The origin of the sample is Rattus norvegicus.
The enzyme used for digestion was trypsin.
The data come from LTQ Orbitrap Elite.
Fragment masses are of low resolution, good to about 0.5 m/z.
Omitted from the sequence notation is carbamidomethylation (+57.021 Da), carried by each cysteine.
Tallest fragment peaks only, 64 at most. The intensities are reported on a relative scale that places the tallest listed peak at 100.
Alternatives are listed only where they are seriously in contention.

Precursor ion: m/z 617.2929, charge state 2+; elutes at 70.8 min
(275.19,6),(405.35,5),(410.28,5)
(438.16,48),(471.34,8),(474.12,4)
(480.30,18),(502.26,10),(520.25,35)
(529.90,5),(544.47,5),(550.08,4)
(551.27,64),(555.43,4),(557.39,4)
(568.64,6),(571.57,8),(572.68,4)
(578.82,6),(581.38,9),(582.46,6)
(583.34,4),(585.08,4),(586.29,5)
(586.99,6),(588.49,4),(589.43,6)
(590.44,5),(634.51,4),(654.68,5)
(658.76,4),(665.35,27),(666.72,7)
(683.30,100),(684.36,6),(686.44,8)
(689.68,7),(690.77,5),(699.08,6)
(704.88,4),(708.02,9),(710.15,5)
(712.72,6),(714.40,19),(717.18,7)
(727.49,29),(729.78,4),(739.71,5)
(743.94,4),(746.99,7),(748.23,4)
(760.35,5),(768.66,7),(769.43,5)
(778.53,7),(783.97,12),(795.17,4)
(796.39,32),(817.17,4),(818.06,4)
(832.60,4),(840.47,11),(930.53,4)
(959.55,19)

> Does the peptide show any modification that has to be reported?
Yes, record formylation on the N-terminus.

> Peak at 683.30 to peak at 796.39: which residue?
The gap comes to 113.09. The residue that fits is leucine or isoleucine (L/I), residue mass 113.08.

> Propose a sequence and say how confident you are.
(fo)-FVYLYDTER - 0.90

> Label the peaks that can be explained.
y3 +TER at 405.35, y4 +D at 520.25, y5 +Y at 683.30, y6 +L at 796.39, y7 +Y at 959.55, y7++ at 480.30, b2 +(fo)-FV at 275.19, b3 +Y at 438.16, b4 +L at 551.27, b5 +Y at 714.40, b7 +DT at 930.53, y4-H2O at 502.26, y5-H2O at 665.35, a3 at 410.28, a5 at 686.44, y5 13C at 684.36

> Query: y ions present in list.
y3, y4, y5, y6 and y7.

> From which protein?
Glutamate receptor 3 (Gria3, P19492), residues 155 to 163.